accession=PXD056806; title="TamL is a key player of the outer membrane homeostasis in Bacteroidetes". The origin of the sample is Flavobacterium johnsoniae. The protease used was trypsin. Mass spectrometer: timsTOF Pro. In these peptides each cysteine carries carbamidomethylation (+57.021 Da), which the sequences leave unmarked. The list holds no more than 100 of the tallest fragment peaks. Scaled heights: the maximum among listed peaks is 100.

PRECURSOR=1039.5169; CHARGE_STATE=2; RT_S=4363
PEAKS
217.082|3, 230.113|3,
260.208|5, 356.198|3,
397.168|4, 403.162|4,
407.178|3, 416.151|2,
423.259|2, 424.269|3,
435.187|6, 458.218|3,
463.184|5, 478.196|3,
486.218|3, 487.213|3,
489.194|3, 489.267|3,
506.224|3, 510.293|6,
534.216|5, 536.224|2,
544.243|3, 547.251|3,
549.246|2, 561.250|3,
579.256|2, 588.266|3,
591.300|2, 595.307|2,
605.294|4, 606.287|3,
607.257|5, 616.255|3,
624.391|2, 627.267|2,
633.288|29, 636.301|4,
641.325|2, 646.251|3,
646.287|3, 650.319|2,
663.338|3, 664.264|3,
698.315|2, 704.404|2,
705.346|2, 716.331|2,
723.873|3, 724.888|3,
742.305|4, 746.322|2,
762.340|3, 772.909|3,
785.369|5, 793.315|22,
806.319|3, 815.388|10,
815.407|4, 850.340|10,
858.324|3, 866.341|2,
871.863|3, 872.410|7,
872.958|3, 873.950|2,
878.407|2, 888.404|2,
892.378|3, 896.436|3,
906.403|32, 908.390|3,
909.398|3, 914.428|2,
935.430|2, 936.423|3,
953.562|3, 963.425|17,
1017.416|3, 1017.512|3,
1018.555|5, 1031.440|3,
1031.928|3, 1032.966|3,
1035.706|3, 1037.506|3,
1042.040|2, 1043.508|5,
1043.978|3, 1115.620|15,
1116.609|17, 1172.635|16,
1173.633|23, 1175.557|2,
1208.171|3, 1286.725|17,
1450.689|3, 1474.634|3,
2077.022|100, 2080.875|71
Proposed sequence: FADEAVCIGPPPSNLSYLK
ID confidence: 99%
Mods: only the fixed ones
Chemical formula: C94H144N22O29S
Calculated mass: 2077.0190 Da
Mass error: +0.1 ppm
Matched intensity: 28%
Bond coverage: 10 of 18
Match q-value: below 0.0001
Precursor neutral mass: 2077.019 Da
Order not shown by the fragments: F1-D3, P11-L15, Y17-K19
Peak labels:
423.259	y3
510.293	y4
1018.555	y9
1115.620	y10
1172.635	y11
772.909	y14++
872.958	y16++
463.184	b4
534.216	b5
633.288	b6
793.315	b7
906.403	b8
963.425	b9
888.404	b8-H2O
435.187	a4
506.224	a5
605.294	a6
878.407	a8
935.430	a9